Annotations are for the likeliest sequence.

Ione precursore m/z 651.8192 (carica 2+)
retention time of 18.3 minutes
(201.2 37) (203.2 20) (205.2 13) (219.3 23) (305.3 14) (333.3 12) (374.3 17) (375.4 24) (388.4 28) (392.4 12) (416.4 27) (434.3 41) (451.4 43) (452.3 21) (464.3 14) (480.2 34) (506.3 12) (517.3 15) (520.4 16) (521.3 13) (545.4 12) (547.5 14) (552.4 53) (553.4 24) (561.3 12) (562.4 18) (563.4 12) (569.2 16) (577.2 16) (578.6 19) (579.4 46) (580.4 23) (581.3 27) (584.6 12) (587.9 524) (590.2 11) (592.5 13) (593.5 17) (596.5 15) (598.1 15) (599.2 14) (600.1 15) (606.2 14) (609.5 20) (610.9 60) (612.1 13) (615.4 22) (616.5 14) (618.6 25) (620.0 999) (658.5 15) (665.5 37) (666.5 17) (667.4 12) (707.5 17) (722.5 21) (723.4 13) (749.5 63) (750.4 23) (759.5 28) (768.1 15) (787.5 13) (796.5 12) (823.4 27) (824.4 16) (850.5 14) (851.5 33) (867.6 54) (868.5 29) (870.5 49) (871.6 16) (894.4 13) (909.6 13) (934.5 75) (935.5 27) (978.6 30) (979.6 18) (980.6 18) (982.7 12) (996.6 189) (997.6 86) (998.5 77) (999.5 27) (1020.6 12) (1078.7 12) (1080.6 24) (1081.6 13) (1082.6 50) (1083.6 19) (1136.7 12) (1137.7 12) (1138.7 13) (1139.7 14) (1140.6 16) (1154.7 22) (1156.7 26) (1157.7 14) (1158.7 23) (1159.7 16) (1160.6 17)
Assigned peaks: y(4) (480.2), b(2) (581.3), y(6) (722.5), y(6) 13C (723.4), b(4) (823.4), b(4) 13C (824.4), y(7) (851.5)
Peptide call: [+304.2054]-M[+15.9949]ELEAM[+15.9949]SR [0.90]
Mods: an iTRAQ 8-plex tag on the N-terminus, oxidation on M1 and oxidation on M6
Explained intensity: 4%
Bond coverage: 3 of 7
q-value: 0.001
Stretches of unproven order: L3-E4, A5-R8

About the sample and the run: The sample material stems from Rattus rattus. Conditions of this sample: material: INS-1E insulinoma cells; strain: INS-1E. The proteins underwent trypsin digestion. Data were collected with CID fragmentation on LTQ Orbitrap Velos. Low-resolution MS/MS; allow 0.5 m/z on fragment masses.